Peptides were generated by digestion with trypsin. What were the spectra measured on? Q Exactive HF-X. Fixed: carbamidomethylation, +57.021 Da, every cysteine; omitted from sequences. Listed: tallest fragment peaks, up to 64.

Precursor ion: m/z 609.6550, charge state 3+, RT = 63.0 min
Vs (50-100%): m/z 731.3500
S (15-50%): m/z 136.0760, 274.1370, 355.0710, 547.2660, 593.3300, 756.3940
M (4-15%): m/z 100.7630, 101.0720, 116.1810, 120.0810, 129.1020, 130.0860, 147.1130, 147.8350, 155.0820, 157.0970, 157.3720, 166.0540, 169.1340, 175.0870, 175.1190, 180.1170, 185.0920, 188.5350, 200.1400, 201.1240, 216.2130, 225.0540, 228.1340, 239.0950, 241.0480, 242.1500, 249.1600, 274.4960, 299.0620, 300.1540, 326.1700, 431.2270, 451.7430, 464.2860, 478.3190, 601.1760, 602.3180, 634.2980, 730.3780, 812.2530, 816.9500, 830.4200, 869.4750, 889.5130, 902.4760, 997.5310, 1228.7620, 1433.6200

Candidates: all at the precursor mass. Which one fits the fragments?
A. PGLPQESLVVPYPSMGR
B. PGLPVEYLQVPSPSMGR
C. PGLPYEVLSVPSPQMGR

B, peptide PGLPVEYLQVPSPSMGR.

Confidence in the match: high
Annotation: 175.1190 is y1; 547.2660 is y5; 274.1370 is y5++; 634.2980 is y6; 731.3500 is y7; 830.4200 is y8; 155.0820 is b2; 464.2860 is b5; 593.3300 is b6; 756.3940 is b7; 869.4750 is b8; 997.5310 is b9; 157.0970 is int(PS-CO); 185.0920 is int(PS); 200.1400 is int(QV-CO); 228.1340 is int(QV); 242.1500 is int(LQ); 326.1700 is int(PVE); 602.3180 is int(PVEYL); 730.3780 is int(PVEYLQ); 101.0720 is immonium Q; 136.0760 is immonium Y